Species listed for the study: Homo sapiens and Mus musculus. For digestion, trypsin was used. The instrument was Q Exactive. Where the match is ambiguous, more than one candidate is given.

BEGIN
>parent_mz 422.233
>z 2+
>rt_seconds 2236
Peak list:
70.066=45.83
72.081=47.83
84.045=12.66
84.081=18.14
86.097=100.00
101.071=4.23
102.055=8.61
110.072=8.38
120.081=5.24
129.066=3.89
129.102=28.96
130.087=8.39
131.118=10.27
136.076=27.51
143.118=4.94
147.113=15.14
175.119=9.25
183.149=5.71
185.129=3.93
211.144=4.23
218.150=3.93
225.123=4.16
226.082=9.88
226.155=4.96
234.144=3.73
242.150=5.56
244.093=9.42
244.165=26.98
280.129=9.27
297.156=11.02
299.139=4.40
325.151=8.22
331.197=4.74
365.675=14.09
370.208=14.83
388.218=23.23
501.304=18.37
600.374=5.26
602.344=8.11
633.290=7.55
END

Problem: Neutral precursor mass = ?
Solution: The neutral mass is 842.451 Da, from (m/z − 1.00728) × 2.

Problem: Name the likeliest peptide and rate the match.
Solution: ENVLGSPK - 99%

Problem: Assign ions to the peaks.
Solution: 70.066 [Imm-P]; 72.081 [Imm-V]; 84.045 [Imm-E-18]; 84.081 [Imm-K-17]; 86.097 [Imm-L/I]; 102.055 [a1]; 129.102 [y1-18]; 130.087 [y1-17]; 147.113 [y1]; 226.082 [b2-18]; 226.155 [y2-18]; 242.150 [y5-18(2+)]; 244.093 [b2]; 244.165 [y2]; 325.151 [b3-18]; 331.197 [y3]; 370.208 [y4-18]; 388.218 [y4]; 501.304 [y5]; 600.374 [y6]

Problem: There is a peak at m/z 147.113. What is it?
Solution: The peak at m/z 147.113 is the ion y1, which here means the last residue (K), charge 1+.

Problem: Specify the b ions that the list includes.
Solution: b2.

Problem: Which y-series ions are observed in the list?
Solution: y1, y2, y3, y4, y5 and y6.